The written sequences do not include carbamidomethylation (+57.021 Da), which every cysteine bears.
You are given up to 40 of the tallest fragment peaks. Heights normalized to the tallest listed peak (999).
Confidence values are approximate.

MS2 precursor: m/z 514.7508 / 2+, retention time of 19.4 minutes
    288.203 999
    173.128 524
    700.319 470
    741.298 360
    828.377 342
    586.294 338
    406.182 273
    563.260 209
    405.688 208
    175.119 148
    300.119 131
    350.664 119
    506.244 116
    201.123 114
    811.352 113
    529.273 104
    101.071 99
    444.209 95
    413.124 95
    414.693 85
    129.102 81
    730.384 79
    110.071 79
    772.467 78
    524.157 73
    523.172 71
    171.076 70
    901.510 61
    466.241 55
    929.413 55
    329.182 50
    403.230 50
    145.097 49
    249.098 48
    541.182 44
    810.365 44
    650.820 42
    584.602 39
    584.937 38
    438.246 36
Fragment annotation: {"imm. Q": 101.071, "imm. H": 110.071, "a2": 173.128, "y1": 175.119, "b2": 201.123, "y2": 288.203, "b3": 329.182, "y5^2": 350.664, "y3": 403.230, "y6-NH3^2": 406.182, "int(HCN[+0.9840])": 413.124, "y6^2": 414.693, "a4": 438.246, "b4": 466.241, "int(QHCN[+0.9840])": 541.182, "y4": 563.260, "y5": 700.319, "b6": 741.298, "y6-NH3": 811.352, "y6": 828.377}
Best match: SIQHCN[+0.9840]IR
Confidence in the match: 99%
PTMs: deamidation on N6; Monoisotopic mass: 1027.4869 Da; Bond coverage: 6 of 7; Stretches of unproven order: S1-I2

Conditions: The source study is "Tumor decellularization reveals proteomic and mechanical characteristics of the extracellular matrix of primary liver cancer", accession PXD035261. This sample is of Homo sapiens origin. Peptides were generated by digestion with trypsin. MS2 spectra: HCD, acquired on Orbitrap Fusion Lumos.